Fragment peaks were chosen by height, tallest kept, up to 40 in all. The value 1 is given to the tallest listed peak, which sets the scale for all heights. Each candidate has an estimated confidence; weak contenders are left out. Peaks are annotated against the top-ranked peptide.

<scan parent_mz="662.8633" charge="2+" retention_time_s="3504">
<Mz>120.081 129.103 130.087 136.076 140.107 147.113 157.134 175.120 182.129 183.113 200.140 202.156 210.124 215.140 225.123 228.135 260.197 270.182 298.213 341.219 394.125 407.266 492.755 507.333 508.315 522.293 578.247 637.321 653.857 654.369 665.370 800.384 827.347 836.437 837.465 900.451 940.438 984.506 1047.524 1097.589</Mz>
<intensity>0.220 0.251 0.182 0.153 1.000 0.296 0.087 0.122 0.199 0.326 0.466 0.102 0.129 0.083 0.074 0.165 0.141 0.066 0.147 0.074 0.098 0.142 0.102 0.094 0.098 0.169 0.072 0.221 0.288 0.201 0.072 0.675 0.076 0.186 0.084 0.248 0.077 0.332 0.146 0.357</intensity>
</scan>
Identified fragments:
147.113	y1
260.197	y2
407.266	y3
522.293	y4
637.321	y5
800.384	y6
984.506	y7
492.755	y7^2+
1097.589	y8
228.135	b2
341.219	b3
129.103	y1-H2O
130.087	y1-NH3
210.124	b2-H2O
507.333	b4-H2O
508.315	b4-NH3
900.451	b7-H2O
1047.524	b8-H2O
200.140	a2
653.857	prec-H2O^2+
298.213	LK(prop) internal
394.125	YDD internal
578.247	K(prop)YDD internal
120.081	immonium F
136.076	immonium Y
Peptide call: QVLK(prop)YDDFLK, probability 0.90
PTMs: propionylation on K4
Error: +3.5 ppm
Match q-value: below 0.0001

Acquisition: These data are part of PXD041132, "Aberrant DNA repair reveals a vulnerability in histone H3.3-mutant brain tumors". organism=Homo sapiens. Sample conditions: strain: U2OS; material: cells (histone gel bands from total extract). The proteins were cleaved with trypsin. Recorded with HCD fragmentation (instrument: Q Exactive HF).